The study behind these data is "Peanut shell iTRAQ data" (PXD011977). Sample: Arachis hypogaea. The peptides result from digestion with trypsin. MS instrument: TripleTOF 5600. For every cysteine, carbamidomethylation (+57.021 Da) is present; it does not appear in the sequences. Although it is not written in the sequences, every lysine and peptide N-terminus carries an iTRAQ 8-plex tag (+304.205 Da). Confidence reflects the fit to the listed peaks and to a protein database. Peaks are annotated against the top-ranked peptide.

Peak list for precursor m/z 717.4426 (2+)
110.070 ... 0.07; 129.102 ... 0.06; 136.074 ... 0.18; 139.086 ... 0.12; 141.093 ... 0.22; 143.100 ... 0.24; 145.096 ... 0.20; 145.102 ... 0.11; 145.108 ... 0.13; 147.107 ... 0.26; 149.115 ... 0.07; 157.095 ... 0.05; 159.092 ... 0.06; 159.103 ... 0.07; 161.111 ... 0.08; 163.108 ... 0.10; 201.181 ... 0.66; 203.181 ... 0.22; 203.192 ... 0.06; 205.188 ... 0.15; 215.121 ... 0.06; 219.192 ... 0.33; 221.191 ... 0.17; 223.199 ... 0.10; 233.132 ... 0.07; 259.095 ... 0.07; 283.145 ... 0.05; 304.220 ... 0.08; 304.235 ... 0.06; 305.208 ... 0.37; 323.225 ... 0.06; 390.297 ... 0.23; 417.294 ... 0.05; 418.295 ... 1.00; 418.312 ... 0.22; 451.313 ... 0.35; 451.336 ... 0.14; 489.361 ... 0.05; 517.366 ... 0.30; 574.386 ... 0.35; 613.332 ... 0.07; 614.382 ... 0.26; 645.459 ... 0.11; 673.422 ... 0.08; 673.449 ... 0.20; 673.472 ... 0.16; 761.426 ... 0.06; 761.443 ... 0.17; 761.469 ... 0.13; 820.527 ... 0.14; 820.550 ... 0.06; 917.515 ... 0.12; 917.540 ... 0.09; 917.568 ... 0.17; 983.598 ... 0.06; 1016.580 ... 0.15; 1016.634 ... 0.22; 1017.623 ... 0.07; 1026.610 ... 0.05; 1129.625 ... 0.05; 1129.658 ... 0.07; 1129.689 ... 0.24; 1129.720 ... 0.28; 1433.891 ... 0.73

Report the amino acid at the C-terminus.
Lysine, i.e. K.

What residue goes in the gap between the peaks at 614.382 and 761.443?
Here the gap is 147.061, a match for phenylalanine (F) with its residue mass of 147.068.

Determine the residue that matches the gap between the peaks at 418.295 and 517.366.
Observed difference: 99.071. Matching residue: valine (V). Residue mass: 99.068.

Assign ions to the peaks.
451.313 y1, 614.382 y2, 761.443 y3, 917.540 y5, 418.295 b1, 517.366 b2, 574.386 b3, 673.449 b4, 820.527 b5, 983.598 b6, 390.297 a1, 489.361 a2, 645.459 a4, 1433.891 precursor, 136.074 Y immonium

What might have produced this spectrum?
IVGVFYK
How sure: very strong

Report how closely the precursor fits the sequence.
Referenced to the computed m/z of 717.4524, the error is -13.7 ppm.

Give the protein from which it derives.
Formate dehydrogenase, mitochondrial (Ahy_A05g022553, A0A444Z225), residues 37 to 43.

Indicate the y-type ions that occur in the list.
y1, y2, y3 and y5.